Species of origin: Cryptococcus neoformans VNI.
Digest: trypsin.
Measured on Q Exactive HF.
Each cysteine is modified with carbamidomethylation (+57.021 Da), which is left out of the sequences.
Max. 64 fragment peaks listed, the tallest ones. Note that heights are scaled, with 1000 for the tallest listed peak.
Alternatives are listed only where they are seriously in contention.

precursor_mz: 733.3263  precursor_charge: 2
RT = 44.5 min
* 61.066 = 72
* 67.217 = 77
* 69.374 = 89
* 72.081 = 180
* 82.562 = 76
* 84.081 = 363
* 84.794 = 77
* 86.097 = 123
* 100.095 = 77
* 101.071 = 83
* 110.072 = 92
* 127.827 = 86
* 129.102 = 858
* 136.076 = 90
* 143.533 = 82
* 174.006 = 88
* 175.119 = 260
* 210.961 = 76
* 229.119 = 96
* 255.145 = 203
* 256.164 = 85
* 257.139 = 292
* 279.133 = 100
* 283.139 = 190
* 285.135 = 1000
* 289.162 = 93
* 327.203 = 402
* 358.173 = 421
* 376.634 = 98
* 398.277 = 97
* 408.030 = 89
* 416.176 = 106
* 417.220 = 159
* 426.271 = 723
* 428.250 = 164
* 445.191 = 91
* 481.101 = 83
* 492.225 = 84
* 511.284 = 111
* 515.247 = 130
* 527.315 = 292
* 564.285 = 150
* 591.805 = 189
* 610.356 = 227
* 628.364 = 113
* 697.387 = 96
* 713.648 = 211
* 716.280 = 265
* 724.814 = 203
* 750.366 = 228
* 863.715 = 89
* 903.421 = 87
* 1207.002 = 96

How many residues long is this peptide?
12 residues long.

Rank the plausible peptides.
KGGDNEDWFQNR
Certainty: 0.99

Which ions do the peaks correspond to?
84.081 is immonium K-NH3; 101.071 is immonium Q; 175.119 is y1+; 289.162 is y2+; 358.173 is b4+; 417.220 is y3+; 564.285 is y4+; 716.280 is b7+; 724.814 is precursor-NH3++; 750.366 is y5+

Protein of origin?
Fatty acid synthase subunit alpha, fungi type (CNAG_02100, J9VSX5), residues 1044 to 1055.